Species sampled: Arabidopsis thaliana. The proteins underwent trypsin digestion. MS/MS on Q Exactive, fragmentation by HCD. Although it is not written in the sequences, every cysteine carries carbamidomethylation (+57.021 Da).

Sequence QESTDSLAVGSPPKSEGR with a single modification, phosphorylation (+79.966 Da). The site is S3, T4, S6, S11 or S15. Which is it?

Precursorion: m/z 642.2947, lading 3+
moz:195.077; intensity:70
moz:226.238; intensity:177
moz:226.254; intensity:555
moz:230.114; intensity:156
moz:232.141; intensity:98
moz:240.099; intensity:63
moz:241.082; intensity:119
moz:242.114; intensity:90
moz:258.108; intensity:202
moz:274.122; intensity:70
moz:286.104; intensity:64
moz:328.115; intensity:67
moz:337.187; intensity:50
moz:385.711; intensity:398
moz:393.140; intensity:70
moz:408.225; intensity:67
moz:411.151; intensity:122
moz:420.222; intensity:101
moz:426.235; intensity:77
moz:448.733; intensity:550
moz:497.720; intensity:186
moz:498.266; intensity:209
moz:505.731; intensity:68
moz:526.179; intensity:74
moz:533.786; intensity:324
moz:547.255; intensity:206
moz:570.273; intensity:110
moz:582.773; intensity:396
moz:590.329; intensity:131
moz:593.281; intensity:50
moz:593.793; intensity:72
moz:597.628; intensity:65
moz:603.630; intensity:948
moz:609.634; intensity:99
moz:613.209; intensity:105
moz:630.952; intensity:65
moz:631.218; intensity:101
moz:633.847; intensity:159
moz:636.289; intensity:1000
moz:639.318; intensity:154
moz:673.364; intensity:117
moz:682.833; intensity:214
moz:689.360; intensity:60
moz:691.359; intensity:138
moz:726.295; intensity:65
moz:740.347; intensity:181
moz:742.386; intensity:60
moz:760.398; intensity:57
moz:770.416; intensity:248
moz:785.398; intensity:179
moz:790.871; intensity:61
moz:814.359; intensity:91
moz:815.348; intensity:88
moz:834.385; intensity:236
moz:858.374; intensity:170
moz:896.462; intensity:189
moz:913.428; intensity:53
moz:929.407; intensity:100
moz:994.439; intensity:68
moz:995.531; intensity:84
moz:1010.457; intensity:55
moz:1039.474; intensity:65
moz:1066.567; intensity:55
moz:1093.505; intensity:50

The modification is on S11: QESTDSLAVGS(ph)PPKSEGR. The observation of y7++ at 385.711, y6 at 673.364 and y7 at 770.416 is consistent with S11 and inconsistent with S15. y9++ at 497.720, y10++ at 547.255 and y11++ at 582.773 can be matched with the modification on S11, but not with it on S6. The assignment to S11 agrees with y10++ at 547.255, y11++ at 582.773 and y13++ at 682.833, while the assignment to T4 does not.

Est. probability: 99%
Identified fragments: a2 (230.114), y2 (232.141), b2-H2O (240.099), b2-NH3 (241.082), b2 (258.108), b3-NH3 (328.115), y6++ (337.187), y7++ (385.711), y8-H3PO4++ (420.222), y9-H3PO4++ (448.733), y9++ (497.720), y10-H3PO4++ (498.266), y11-H3PO4++ (533.786), y10++ (547.255), y11++ (582.773), y12-H3PO4++ (590.329), p-H3PO4+++ (609.634), b6-NH3 (631.218), y13-H3PO4++ (633.847), p-H2O+++ (636.289), y12++ (639.318), y6 (673.364), y13++ (682.833), y14-H3PO4++ (691.359), y14++ (740.347), y7 (770.416), y16-H3PO4++ (785.398), y15++ (790.871), b8-H2O (814.359), b8-NH3 (815.348), y16++ (834.385), y9-H3PO4 (896.462), b9-H2O (913.428), y9 (994.439), y10-H3PO4 (995.531), y11-H3PO4 (1066.567), y10 (1093.505)